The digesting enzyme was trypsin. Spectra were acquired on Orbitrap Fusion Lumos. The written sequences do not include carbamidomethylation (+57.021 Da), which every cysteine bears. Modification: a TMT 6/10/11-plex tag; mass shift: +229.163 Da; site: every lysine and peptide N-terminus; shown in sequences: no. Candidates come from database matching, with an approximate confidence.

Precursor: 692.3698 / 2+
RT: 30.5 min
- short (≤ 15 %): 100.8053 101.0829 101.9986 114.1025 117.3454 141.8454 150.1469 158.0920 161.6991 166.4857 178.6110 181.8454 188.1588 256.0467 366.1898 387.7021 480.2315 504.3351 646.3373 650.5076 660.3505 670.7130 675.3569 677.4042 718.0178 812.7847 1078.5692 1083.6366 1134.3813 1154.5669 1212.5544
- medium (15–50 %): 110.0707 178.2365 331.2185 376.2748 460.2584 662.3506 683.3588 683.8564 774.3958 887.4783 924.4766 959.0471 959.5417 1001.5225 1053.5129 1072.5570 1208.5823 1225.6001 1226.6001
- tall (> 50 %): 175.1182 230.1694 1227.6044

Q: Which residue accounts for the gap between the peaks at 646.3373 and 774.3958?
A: Taking the difference yields 128.0585, in agreement with glutamine (Q), residue mass 128.0586.

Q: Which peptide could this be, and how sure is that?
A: TEWQLNAHR - 99%

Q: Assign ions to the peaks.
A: 110.0707 = H immonium, 158.0920 = y1-NH3, 175.1182 = y1, 230.1694 = intact tag, 331.2185 = b1, 366.1898 = y3-NH3, 460.2584 = b2, 480.2315 = y4-NH3, 646.3373 = b3, 683.3588 = precursor-H2O^2, 683.8564 = precursor-NH3^2, 774.3958 = b4, 887.4783 = b5, 924.4766 = y7, 1001.5225 = b6, 1053.5129 = y8, 1072.5570 = b7

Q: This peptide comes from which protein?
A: Collagen type XII alpha 1 chain (COL12A1, A0ABI7XGY5), residues 1249 to 1257.

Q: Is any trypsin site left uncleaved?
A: Missed cleavages: none.

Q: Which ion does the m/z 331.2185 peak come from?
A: The ion b1 gives the peak at m/z 331.2185; it corresponds to the first residue (T), charge 1+.